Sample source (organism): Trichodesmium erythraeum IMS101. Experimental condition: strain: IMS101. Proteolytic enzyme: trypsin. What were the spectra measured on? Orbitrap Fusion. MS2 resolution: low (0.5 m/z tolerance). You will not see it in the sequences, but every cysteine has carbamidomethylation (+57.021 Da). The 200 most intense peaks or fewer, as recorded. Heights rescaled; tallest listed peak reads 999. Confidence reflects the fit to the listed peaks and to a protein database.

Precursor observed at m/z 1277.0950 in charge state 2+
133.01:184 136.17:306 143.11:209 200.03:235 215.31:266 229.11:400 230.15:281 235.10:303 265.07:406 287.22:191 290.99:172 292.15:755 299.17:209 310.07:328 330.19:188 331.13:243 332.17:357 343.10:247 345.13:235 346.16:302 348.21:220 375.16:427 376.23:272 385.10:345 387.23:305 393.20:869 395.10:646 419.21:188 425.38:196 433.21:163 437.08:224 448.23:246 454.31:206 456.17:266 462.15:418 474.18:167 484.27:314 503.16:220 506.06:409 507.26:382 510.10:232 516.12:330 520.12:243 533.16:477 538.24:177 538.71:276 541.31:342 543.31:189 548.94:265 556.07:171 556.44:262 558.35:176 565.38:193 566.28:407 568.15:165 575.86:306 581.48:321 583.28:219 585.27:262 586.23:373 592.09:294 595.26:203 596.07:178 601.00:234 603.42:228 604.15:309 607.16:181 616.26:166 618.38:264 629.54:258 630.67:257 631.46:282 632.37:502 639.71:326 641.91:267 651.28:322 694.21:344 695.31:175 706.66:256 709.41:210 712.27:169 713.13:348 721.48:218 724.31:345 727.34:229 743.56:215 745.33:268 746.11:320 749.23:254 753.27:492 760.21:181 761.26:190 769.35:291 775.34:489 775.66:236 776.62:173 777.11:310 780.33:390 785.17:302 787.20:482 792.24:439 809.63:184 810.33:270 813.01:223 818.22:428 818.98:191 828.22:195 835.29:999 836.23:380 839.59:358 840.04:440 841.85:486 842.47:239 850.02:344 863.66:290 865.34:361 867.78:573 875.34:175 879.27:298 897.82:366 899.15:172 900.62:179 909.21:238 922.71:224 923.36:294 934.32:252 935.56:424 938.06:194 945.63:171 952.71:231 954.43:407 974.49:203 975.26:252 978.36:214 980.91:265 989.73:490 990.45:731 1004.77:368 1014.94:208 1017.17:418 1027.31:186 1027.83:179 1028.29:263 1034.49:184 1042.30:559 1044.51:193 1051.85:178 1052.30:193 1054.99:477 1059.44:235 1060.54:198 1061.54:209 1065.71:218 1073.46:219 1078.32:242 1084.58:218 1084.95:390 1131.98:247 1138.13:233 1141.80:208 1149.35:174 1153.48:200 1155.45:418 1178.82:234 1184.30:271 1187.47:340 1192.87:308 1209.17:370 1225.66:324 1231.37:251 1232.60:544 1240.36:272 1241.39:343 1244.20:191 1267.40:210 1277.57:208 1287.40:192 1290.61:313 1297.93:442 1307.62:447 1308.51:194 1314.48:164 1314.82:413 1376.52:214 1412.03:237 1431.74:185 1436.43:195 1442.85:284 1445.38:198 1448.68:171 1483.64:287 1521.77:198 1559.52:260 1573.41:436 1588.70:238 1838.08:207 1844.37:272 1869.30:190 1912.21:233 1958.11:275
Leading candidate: YQTYLQLDSEASLSDICFSANK (prob. 0.90)
PTMs: only the fixed ones
Calculated mass: 2552.1741 Da
Mass error: +0.5 ppm
Backbone bonds with an ion: 9 of 21
Protein: Beta-ketoacyl synthase (Tery_3819, Q10Y11)
Location: 481-502
Annotated peaks: y3+ (332.17); y4+ (419.21); y5+ (566.28); y7+ (839.59); y8+ (954.43); y13++ (721.48); b2+ (292.15); b3+ (393.20); b4+ (556.07); b3-H2O+ (375.16); b4-H2O+ (538.24); b5-H2O+ (651.28); b6-NH3+ (780.33); a6+ (769.35); a9+ (1084.58); y11+ or b10+ (1241.39)